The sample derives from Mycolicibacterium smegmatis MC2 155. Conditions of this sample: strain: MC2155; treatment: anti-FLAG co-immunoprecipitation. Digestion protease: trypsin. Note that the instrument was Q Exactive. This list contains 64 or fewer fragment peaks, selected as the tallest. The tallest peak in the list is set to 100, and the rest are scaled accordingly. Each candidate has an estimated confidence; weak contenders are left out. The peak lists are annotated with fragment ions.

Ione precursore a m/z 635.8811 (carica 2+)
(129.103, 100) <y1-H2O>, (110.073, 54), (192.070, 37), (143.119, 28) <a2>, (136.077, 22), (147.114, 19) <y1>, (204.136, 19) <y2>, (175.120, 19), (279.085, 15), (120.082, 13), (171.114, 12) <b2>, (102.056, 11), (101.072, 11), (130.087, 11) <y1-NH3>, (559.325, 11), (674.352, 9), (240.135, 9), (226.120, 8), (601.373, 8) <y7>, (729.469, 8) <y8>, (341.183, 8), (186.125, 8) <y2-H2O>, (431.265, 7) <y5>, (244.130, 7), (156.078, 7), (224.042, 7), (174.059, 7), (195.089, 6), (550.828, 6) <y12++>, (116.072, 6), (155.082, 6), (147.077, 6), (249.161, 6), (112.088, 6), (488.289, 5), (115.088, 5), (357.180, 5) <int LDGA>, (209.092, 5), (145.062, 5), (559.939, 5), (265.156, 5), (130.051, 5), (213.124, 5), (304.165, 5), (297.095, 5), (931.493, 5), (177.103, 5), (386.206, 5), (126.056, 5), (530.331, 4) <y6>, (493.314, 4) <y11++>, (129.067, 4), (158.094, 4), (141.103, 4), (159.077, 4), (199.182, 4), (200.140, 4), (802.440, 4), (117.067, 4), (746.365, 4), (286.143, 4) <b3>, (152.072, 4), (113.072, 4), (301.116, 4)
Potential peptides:
1) GLDGAKKAVGGLGK, confident
Modifications: none
Calculated mass: 1269.7405 Da
Share of listed intensity explained: 38%
Backbone bonds with an ion: 8 of 13
Species: Homo sapiens
Stretches of unproven order: G1-L2, G4-K6, G10-L12